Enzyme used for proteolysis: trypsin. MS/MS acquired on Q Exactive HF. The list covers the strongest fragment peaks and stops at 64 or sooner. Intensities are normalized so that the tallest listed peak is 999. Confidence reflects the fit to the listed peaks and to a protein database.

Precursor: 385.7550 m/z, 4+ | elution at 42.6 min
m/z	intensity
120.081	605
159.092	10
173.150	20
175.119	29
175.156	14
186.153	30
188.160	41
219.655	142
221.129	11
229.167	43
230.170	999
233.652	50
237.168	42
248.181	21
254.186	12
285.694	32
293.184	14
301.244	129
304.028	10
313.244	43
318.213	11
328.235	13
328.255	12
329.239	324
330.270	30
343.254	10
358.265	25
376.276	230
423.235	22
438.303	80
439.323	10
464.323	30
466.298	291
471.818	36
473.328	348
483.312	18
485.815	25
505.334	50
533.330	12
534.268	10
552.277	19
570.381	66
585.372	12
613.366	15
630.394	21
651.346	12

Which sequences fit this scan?
[TMT6plex]-VHFK[TMT6plex]PPK[TMT6plex]
Assignment confidence: near certain

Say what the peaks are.
230.170 tag ion, 120.081 F immonium, 473.328 y2, 329.239 b1, 466.298 b2, 376.276 y1, 301.244 a1, 438.303 a2, 570.381 y3, 233.652 b2++, 505.334 internal FK[TMT6plex], 237.168 y2++, 285.694 y3++, 464.323 y4++, 485.815 b4++, 358.265 y1-H2O, 613.366 b3, 585.372 a3

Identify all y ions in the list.
y1, y2, y3 and y4.